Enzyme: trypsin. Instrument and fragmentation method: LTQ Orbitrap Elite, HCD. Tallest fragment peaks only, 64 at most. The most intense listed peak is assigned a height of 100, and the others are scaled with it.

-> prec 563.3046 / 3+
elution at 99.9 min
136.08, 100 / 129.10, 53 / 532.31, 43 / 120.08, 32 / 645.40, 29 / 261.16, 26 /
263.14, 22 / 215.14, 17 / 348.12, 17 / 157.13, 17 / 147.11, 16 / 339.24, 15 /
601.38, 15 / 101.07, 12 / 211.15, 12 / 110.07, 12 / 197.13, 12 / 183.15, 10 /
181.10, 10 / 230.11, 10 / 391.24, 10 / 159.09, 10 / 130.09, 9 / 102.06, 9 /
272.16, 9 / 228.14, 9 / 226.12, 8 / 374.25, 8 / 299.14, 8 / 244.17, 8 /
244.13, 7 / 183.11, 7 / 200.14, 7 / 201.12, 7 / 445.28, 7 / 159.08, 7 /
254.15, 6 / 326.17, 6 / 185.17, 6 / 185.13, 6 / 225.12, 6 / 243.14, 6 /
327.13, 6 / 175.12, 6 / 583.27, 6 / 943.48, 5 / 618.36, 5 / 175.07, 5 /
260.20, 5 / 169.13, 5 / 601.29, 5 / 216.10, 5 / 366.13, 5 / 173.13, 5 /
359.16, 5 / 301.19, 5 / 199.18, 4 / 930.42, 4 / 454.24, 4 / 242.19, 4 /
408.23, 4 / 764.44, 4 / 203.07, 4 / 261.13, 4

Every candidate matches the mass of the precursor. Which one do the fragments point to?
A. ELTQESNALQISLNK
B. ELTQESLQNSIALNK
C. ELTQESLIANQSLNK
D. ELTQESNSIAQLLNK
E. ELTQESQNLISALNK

Final answer: E, ELTQESQNLISALNK. Matched fragment ions of the b and y series: 5 for A, 7 for B, 5 for C, 6 for D and 9 for E.

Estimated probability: 0.99
Peaks accounted for: imm. Q 101.07, a1 102.06, y1-H2O 129.10, y1-NH3 130.09, y1 147.11, a2 215.14, b2-H2O 225.12, b2 243.14, y2-NH3 244.13, internal-ISA-H2O 254.15, y2 261.16, internal-ISA 272.16, b3-H2O 326.17, internal-TQE 359.16, y3 374.25, y4 445.28, b4-H2O 454.24, y5 532.31, b5-H2O 583.27, b5 601.29, y6 645.40, b8 930.42